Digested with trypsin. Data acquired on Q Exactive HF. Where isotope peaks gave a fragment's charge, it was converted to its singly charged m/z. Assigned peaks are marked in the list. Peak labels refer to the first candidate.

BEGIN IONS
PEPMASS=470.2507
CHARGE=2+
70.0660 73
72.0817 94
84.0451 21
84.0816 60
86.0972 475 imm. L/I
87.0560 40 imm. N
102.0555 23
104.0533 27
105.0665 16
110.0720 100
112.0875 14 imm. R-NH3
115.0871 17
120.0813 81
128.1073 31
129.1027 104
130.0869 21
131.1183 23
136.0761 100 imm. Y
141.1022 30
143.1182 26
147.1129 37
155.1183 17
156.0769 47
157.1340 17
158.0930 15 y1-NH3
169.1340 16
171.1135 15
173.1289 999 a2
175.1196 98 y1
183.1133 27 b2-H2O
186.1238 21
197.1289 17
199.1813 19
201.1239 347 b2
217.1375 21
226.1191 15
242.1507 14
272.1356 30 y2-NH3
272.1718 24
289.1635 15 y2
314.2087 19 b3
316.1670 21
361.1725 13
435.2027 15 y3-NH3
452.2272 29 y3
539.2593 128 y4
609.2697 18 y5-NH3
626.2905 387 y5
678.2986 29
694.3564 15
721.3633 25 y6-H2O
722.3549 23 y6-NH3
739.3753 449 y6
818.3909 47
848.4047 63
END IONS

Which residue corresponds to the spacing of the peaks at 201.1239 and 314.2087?
Observed difference: 113.0848. Matching residue: leucine or isoleucine (L/I). Residue mass: 113.0841.

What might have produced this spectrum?
SILSSYNR [confident, 99%]

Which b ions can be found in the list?
b2 and b3.